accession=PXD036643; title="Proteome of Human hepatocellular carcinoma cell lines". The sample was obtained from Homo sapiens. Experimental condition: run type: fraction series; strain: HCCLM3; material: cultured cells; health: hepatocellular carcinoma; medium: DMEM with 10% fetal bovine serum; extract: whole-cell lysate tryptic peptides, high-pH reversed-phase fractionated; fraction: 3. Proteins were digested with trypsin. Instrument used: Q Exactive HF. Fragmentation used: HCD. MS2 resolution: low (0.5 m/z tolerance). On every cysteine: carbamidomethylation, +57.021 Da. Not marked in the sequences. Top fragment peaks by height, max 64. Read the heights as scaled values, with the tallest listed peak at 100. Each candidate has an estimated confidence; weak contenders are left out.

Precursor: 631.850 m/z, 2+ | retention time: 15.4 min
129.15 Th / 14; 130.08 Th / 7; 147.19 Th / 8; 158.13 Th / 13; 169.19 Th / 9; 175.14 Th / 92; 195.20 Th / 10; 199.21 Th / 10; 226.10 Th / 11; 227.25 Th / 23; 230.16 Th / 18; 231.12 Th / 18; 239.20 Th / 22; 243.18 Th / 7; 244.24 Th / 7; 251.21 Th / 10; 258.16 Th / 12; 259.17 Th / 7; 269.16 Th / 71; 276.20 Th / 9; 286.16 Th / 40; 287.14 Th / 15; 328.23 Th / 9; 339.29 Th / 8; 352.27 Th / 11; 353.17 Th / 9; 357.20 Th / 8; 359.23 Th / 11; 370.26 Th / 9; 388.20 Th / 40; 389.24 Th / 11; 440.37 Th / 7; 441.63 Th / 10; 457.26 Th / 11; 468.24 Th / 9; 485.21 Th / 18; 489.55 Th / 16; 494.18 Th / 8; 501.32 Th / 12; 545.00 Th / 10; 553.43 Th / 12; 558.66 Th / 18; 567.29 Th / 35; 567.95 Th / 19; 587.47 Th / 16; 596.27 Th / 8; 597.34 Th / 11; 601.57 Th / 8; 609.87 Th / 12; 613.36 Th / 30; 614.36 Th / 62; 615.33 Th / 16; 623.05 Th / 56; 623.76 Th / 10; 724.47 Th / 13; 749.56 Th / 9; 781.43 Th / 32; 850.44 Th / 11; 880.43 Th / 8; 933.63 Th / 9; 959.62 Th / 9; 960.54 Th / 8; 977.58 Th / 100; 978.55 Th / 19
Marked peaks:
175.14	y1+
276.20	y2+
724.47	y6+
781.43	y7+
880.43	y8+
977.58	y9+
489.55	y9++
567.29	y10++
286.16	b2+
749.56	b7+
850.44	b8+
158.13	y1-NH3+
269.16	b2-NH3+
258.16	a2+ or y2-H2O+
623.05	precursor-H2O++
978.55	y9+ isotope
Call: ERPVGPLTHTR
Posterior probability: 99%
Chemical formula: C54H91N19O16; Monoisotopic mass: 1261.6891 Da; Bond coverage: 9 of 10; From protein: SH3 domain-containing kinase-binding protein 1 (SH3KBP1, Q96B97); Organism: Homo sapiens; Observed mass: 1261.685 Da; Peptide ends: one end was not made by the enzyme